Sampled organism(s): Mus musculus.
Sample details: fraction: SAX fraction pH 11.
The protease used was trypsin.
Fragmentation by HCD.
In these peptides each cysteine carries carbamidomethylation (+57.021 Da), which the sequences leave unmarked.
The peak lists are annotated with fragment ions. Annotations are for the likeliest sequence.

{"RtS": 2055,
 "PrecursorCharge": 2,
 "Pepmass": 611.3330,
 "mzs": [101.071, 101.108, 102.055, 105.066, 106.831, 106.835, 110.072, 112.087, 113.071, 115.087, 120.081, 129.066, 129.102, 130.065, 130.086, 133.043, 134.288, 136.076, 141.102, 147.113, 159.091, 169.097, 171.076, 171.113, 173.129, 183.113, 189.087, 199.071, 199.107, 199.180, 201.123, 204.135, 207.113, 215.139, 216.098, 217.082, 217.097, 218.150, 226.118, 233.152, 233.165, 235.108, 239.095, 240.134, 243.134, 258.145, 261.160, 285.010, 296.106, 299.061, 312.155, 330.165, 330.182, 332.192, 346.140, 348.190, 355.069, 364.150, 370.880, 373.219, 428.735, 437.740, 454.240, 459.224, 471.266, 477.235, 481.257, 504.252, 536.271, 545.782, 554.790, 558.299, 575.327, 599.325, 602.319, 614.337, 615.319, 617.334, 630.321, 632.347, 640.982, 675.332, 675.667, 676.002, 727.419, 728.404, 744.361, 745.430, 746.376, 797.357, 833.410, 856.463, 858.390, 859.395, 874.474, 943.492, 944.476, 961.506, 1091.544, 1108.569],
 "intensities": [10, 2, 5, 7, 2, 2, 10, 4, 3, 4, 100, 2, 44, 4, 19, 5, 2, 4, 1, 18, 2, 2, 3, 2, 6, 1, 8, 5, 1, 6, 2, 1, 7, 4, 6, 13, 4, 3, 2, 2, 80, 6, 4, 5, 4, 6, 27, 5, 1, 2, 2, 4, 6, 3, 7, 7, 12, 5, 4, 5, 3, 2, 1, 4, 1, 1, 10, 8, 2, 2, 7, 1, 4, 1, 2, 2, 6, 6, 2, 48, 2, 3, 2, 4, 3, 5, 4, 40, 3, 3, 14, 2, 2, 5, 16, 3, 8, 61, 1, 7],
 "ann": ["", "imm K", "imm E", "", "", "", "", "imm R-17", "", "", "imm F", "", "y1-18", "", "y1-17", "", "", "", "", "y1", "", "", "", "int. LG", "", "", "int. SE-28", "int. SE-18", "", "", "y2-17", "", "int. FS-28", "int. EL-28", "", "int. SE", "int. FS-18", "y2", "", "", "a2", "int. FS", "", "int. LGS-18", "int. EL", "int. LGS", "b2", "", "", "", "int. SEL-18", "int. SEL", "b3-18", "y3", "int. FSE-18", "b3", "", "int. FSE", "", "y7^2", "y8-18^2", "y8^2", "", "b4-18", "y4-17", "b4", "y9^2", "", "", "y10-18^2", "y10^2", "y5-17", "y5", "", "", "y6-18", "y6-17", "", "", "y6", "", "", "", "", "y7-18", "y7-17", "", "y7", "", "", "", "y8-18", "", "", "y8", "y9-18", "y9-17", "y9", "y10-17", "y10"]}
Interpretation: LFSELGSRNAK
ID confidence: confident, 99%
Modified residues: none | Precursor mass error: +0.1 ppm | Share of listed intensity explained: 78% | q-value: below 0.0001 | Protein: Protein FAM3A (Fam3a, Q9D8T0) | Position in protein: 165-175 | Stretches of unproven order: S7-R8